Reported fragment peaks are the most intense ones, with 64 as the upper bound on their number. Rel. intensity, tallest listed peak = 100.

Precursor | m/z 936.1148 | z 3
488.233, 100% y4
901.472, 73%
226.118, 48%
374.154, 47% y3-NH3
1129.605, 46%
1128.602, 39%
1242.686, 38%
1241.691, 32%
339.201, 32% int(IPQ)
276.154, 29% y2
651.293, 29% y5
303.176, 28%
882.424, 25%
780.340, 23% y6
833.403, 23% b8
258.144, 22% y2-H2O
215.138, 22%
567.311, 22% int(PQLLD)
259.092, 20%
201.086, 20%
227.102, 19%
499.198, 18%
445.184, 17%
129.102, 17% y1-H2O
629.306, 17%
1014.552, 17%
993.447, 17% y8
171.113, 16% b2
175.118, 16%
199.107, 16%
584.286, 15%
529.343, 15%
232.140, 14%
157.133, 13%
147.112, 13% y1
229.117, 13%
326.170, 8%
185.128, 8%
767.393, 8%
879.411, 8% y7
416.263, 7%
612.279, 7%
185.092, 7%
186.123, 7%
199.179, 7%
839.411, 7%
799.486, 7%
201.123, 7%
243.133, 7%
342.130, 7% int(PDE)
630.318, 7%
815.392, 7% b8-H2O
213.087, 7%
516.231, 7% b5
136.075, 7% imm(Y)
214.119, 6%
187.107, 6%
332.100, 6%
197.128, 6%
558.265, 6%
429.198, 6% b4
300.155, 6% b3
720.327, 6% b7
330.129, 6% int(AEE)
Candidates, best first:
#1 VAEESFGIPQLLDAEDVNVEYPDEK, probability 99%
PTMs: none
Chemical formula: C124H188N28O46
Intensity explained: 39%
Cleavages seen: 13 of 24
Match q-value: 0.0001
Protein match: Spectrin beta chain (TRIADDRAFT_32414, B3SAT8)
Protein positions: 216-240
Precursor neutral mass: 2805.323 Da
Probably co-isolated: AIGC(+57.02)NIINIGAEDLIAGR [z=2] - y1 175.118 | b2 185.128 | y2 232.140 | y3 303.176 | y4 416.263 | y5 529.343 | b6 629.306 | y9 901.472 | y10 1014.552 | y11 1128.602 | y12 1241.691

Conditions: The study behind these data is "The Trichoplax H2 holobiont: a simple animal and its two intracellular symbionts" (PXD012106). Sample origin: Trichoplax sp. H2. Digestion protease: trypsin. Spectra from Q Exactive, fragmentation method HCD.